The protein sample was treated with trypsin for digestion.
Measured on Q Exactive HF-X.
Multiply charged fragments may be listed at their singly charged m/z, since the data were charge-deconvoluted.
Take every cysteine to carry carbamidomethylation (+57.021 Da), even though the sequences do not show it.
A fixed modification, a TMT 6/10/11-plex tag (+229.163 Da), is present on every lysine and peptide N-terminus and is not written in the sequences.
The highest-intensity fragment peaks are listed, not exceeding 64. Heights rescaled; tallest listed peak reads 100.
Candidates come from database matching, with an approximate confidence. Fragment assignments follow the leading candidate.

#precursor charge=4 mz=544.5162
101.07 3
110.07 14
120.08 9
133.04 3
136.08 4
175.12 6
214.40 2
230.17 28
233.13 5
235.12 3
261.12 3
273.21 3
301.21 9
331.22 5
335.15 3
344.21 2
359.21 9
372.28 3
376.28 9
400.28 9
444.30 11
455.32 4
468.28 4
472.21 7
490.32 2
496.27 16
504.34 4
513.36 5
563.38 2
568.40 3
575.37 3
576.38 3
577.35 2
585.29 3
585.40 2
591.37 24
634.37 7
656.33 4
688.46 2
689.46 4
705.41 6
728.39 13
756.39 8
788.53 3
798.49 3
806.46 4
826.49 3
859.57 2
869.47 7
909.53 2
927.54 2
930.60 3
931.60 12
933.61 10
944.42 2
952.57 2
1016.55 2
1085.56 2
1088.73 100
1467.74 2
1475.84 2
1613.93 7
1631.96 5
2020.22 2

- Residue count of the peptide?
  Peptide length = 15 residues.

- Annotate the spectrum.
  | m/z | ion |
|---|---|
| 175.12 | y1 |
| 335.15 | y2 |
| 472.21 | y3 |
| 585.29 | y4 |
| 656.33 | y5 |
| 944.42 | y7 |
| 359.21 | b1 |
| 496.27 | b2 |
| 756.39 | b4 |
| 869.47 | b5 |
| 1016.55 | b6 |
| 1085.56 | b7-18 |
| 331.22 | a1 |
| 468.28 | a2 |
| 728.39 | a4 |
| 101.07 | imm Q |
| 110.07 | imm H |
| 120.08 | imm F |
| 133.04 | imm C(cam) |
| 136.08 | imm Y |
| 230.17 | intact tag |

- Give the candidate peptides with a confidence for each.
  {"EHPYLFSQCQAIHCR": 0.99}